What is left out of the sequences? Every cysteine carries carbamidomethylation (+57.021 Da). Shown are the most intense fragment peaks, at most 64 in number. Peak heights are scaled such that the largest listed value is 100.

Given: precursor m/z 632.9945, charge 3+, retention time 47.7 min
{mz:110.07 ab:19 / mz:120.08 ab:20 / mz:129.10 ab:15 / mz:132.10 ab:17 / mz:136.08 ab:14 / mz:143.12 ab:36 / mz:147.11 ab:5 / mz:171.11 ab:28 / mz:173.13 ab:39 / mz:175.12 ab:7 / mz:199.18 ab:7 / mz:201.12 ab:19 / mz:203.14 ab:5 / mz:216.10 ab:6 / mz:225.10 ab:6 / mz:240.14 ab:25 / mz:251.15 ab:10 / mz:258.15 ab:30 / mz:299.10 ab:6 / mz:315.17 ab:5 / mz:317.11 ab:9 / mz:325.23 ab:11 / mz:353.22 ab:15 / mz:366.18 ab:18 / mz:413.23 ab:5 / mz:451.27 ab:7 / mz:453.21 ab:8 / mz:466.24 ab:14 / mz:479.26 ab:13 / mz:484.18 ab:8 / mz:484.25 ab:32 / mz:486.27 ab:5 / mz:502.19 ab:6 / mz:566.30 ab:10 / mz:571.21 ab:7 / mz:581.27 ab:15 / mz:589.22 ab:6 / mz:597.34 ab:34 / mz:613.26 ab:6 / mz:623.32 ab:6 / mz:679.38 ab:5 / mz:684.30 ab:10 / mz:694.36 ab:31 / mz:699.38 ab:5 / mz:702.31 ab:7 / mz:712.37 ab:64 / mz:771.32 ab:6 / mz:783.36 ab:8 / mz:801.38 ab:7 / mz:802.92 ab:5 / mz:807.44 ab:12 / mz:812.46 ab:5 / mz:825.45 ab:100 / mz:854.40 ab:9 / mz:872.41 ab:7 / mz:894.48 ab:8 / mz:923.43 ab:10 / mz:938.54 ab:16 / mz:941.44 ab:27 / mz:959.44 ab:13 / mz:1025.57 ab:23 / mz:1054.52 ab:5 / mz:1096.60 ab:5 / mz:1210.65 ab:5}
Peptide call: GLSLGGSDGGASILDLHSGAL
Posterior probability: 99%
Runners-up: none
Mods: none; Molecular formula: C80H133N23O30; Matched intensity: 76%; Bond coverage: 12 of 20; Protein: 2-oxoglutarate and iron-dependent oxygenase domain-containing protein 3 (OGFOD3, Q6PK18); Location: 132-152; Neutral mass: 1895.962 Da
What each peak is: Imm-H 110.07, y1 132.10, a2 143.12, b2 171.11, int LS-CO 173.13, int LS 201.12, y2 203.14, int GAS 216.10, int HS 225.10, b3-H2O 240.14, int LH 251.15, b3 258.15, int SLGG 315.17, int GGSD 317.11, b4-H2O 353.22, int DLH 366.18, y8++ 413.23, int DLHS 453.21, y5-H2O 466.24, int LDLH 479.26, y5 484.25, y6 597.34, y7-H2O 694.36, y7 712.37, b10-H2O 783.36, b10 801.38, y8-H2O 807.44, y8 825.45, b11-H2O 854.40, b11 872.41, y9 938.54, b12-H2O 941.44, b12 959.44, y10 1025.57, b13-H2O 1054.52, y11 1096.60, y13 1210.65

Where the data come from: The analysed material came from Homo sapiens. Fragmentation by HCD.